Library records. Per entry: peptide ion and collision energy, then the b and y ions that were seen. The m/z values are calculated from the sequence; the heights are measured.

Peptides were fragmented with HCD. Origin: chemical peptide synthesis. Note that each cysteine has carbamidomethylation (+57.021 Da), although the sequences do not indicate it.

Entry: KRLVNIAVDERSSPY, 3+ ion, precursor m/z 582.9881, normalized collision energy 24
182.081 100 y1
279.134 999 y2
306.203 50 b5(2+)
362.745 275 b6(2+)
366.166 75 y3
398.264 624 b7(2+)
447.798 325 b8(2+)
476.722 125 y8(2+)
497.356 50 b4
505.311 175 b9(2+)
512.241 25 y9(2+)
609.299 50 y5
611.399 100 b5
647.883 50 b11(2+)
691.399 50 b12(2+)
724.483 125 b6
734.915 999 b13(2+)
738.342 225 y6
795.520 175 b7
853.369 674 y7
952.437 774 y8
1023.474 275 y9

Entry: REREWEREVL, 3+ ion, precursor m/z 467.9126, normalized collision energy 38
132.102 756 y1
221.630 486 b3(2+)
231.170 54 y2
286.151 783 b2
379.191 189 b5(2+)
442.252 54 b3
443.712 999 b6(2+)
516.314 351 y4
521.763 108 b7(2+)
558.793 270 y8(2+)
571.295 81 b4
623.315 297 y9(2+)
645.357 513 y5
831.436 405 y6
886.417 135 b6
960.479 216 y7

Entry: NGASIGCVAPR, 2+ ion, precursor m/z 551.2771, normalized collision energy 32
172.072 280 b2
175.119 60 y1
243.109 280 b3
272.172 140 y2
330.141 80 b4
343.209 140 y3
386.710 20 y7(2+)
430.226 10 y8(2+)
442.277 80 y4
602.308 130 y5
659.329 999 y6
772.413 310 y7
859.445 749 y8
930.483 100 y9
987.504 50 y10

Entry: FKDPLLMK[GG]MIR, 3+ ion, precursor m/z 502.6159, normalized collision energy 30
175.119 260 y1
276.171 160 b2
288.203 240 y2
331.194 150 y4(2+)
357.713 50 b6(2+)
391.198 260 b3
396.715 420 y5(2+)
419.243 579 y3
488.250 100 b4
509.799 40 y7(2+)
544.302 60 b8(2+)
558.325 180 y8(2+)
601.334 480 b5
615.839 120 y9(2+)
661.381 909 y4
679.886 110 y10(2+)
714.419 330 b6
792.422 999 y5
845.459 80 b7
905.506 410 y6
1018.590 70 y7
1115.643 40 y8

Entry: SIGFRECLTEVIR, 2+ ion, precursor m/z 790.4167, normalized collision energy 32
175.119 999 y1
201.123 210 b2
258.145 120 b3
288.203 110 y2
387.271 410 y3
516.314 90 y4
532.763 50 b9(2+)
561.314 100 b5
597.285 110 b10(2+)
617.362 140 y5
690.357 170 b6
730.446 120 y6
890.476 200 y7
963.472 70 b8
1019.519 380 y8
1064.519 110 b9
1193.562 579 b10
1292.630 380 b11
1379.710 60 y11
1405.714 250 b12

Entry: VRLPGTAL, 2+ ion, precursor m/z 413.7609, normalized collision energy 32
132.102 949 y1
203.139 390 y2
256.177 180 b2
262.171 10 b5(2+)
304.187 70 y3
312.695 50 b6(2+)
348.214 40 b7(2+)
369.261 230 b3
458.261 50 y5
523.335 330 b5
571.345 20 y6
624.383 959 b6
695.420 999 b7
727.446 40 y7

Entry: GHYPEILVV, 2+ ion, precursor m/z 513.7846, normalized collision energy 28
118.086 140 y1
195.088 30 b2
217.155 290 y2
349.169 50 b6(2+)
358.151 170 b3
405.711 160 b7(2+)
455.245 10 b8(2+)
584.246 110 b5
697.330 619 b6
810.414 999 b7
909.483 170 b8

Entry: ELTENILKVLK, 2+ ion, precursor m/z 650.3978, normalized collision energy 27
147.113 470 y1
243.134 330 b2
260.197 270 y2
344.182 190 b3
359.265 210 y3
473.224 210 b4
478.811 40 y8(2+)
529.334 470 y9(2+)
585.876 70 y10(2+)
827.571 709 y7
941.530 80 b8
956.614 579 y8
1040.599 80 b9
1057.662 999 y9
1153.683 150 b10

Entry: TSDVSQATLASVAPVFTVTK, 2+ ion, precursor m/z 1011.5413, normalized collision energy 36
147.113 170 y1
189.087 110 b2
248.160 420 y2
304.114 999 b3
347.229 180 y3
403.182 200 b4
448.277 450 y4
490.214 110 b5
595.345 619 y5
618.273 80 b6
689.310 110 b7
694.413 40 y6
790.358 40 b8
791.466 989 y7
862.503 460 y8
961.572 140 y9
974.479 40 b10
1048.604 280 y10
1119.641 280 y11
1232.725 120 y12
1333.773 130 y13
1404.810 50 y14

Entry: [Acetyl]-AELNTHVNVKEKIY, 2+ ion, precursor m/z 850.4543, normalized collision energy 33
182.081 40 y1
243.098 999 b2
295.165 170 y2
356.182 509 b3
423.260 330 y3
470.225 120 b4
552.303 150 y4
565.322 160 y9(2+)
571.272 500 b5
615.846 70 y10(2+)
639.328 230 b11(2+)
672.867 50 y11(2+)
703.375 589 b12(2+)
708.331 589 b6
729.409 100 y12(2+)
759.917 599 b13(2+)
807.400 500 b7
893.509 170 y7
921.442 529 b8
992.578 170 y8
1020.511 569 b9
1129.636 150 y9
1148.606 150 b10
1230.684 80 y10
1277.648 90 b11
1344.727 90 y11
1405.743 50 b12

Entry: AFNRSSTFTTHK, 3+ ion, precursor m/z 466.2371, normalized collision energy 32
147.113 150 y1
219.113 140 b2
243.637 30 y4(2+)
245.132 20 b4(2+)
284.172 400 y2
288.648 10 b5(2+)
317.171 80 y5(2+)
367.695 30 y6(2+)
385.219 220 y3
486.267 509 y4
489.257 60 b4
532.778 50 y9(2+)
576.289 100 b5
589.799 999 y10(2+)
625.799 10 b11(2+)
633.336 390 y5
663.321 819 b6
734.383 110 y6
764.369 240 b7
821.415 30 y7
908.447 30 y8
911.437 40 b8
1113.532 10 b10

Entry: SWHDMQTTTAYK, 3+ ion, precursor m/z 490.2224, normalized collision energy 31
147.113 420 y1
241.634 60 y4(2+)
263.606 130 b4(2+)
274.119 160 b2
292.158 140 y5(2+)
310.176 759 y2
329.126 80 b5(2+)
342.682 20 y6(2+)
381.213 509 y3
393.155 100 b6(2+)
411.178 290 b3
443.679 60 b7(2+)
482.261 999 y4
526.204 929 b4
583.309 839 y5
598.274 50 y10(2+)
657.245 430 b5
684.356 869 y6
785.304 220 b6
812.415 80 y7
886.351 40 b7
1058.482 20 y9